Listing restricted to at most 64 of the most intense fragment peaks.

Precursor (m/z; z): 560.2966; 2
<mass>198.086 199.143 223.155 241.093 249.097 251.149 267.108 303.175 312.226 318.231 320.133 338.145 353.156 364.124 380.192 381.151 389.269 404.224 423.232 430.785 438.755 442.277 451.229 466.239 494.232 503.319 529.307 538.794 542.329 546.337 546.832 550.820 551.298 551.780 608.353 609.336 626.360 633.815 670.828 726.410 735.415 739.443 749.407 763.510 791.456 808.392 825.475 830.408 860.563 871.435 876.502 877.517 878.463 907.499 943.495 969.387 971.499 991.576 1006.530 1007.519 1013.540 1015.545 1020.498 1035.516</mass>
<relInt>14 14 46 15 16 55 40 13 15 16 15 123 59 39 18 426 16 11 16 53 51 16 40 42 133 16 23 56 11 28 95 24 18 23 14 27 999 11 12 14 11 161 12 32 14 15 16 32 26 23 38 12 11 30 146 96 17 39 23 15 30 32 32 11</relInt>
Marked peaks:
y4: 442.277
y5: 529.307
y6: 626.360
y7: 739.443
y8: 876.502
y8²⁺: 438.755
b3: 381.151
b4: 494.232
y6-H2O: 608.353
y6-NH3: 609.336
a3: 353.156
a4: 466.239
precursor-NH3²⁺: 551.780
internal HI-CO: 223.155
internal EH-H2O: 249.097
internal HI: 251.149
internal EH: 267.108
internal EHI: 380.192
Peptide call: [Carbamyl]-AEHIPSGPLR
Confidence in the match: 99%
Formula: C48H78N16O15 | Monoisotopic mass: 1118.5833 Da | Precursor error: -4.1 ppm | Explained intensity: 62% | Bond coverage: 5 of 9 | Organism: Homo sapiens | Precursor neutral mass: 1118.579 Da | Order not fixed by the main ion series: A1-E2, G7-R10

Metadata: Sampled organism(s): Homo sapiens. The sample: strain: BT-474; material: cultured breast cancer cells; extract: full proteome, hydrophilic strong anion exchange fractionation; fraction: 5. Cleavage enzyme: trypsin. The data were collected using HCD fragmentation.